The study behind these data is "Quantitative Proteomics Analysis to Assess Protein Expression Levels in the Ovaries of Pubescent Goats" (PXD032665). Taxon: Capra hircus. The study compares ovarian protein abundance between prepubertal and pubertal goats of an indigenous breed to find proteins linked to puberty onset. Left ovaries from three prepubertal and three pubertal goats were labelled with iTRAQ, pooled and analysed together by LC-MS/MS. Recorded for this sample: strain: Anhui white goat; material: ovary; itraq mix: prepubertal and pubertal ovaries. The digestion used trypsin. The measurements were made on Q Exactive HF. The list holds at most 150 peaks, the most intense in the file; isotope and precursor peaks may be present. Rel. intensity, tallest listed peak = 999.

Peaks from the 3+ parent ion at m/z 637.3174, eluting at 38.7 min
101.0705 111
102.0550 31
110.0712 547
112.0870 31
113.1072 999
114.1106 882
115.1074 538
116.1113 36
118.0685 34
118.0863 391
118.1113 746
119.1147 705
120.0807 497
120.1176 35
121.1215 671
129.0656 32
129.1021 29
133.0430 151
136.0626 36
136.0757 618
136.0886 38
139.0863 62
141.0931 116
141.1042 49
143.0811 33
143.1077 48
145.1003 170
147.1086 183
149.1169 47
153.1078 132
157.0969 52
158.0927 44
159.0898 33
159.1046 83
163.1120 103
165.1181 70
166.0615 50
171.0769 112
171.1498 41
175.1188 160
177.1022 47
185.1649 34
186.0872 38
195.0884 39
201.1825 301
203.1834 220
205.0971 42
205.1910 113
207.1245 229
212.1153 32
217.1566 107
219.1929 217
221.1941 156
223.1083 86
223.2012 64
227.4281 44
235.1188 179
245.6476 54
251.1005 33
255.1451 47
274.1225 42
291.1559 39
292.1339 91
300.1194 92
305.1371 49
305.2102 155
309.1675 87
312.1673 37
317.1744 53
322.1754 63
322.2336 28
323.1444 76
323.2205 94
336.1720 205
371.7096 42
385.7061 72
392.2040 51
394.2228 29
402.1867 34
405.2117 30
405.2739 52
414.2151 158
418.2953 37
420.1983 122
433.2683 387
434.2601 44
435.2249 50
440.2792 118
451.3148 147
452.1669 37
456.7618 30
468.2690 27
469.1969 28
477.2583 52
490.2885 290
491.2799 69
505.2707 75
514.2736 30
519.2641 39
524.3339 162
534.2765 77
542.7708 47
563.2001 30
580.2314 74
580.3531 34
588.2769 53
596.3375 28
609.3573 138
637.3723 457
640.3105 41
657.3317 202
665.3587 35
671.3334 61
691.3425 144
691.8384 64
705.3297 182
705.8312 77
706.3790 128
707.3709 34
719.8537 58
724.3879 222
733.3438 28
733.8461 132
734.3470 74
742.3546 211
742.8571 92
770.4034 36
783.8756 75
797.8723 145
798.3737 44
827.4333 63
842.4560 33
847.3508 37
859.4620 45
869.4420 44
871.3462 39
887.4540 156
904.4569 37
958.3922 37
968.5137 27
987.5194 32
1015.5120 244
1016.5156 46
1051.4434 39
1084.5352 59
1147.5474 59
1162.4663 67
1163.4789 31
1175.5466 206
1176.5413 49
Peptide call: [+304.2054]-QGFSYQC[+57.0215]PHGQVVV
Posterior probability: 0.99
Runners-up: nothing close
Mods: an iTRAQ 8-plex tag on the N-terminus and carbamidomethylation on C7; Chemical formula: C78[13C]7H128N23[15N]O24S; Calculated monoisotopic mass: 1908.9459 Da; Precursor error: -8.1 ppm; Matched intensity: 51%; Cleavages seen: 10 of 13; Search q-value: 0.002; Protein match: Dermatopontin (DPT, A0A452ELL8); Position in protein: 44-57; Organism: Capra hircus; Measured neutral mass: 1908.930 Da; Peptide ends: one end was not made by the enzyme; Order not fixed by the main ion series: F3-S4, P8-H9
Fragment assignments: 217.1566 (y2), 433.2683 (b1), 490.2885 (b2), 724.3879 (b4), 887.4540 (b5), 1015.5120 (b6), 1175.5466 (b7), 705.3297 (b9^2), 733.8461 (b10^2), 797.8723 (b11^2), 706.3790 (b4-H2O), 707.3709 (b4-NH3), 869.4420 (b5-H2O), 405.2739 (a1), 609.3573 (a3), 859.4620 (a5), 987.5194 (a6), 1147.5474 (a7), 323.1444 (internal HGQ), 420.1983 (internal PHGQ), 452.1669 (internal C[+57.0215]PHG), 519.2641 (internal PHGQV), 101.0705 (imm. Q), 110.0712 (imm. H), 133.0430 (imm. C(cam)), 136.0757 (imm. Y), 305.2102 (tag ion), 113.1072 (reporter), 114.1106 (reporter), 115.1074 (reporter), 116.1113 (reporter), 118.1113 (reporter), 119.1147 (reporter), 120.1176 (reporter), 121.1215 (reporter), 705.8312 (b9^2 13C), 734.3470 (b10^2 13C), 798.3737 (b11^2 13C), 1016.5156 (b6 13C), 1176.5413 (b7 13C)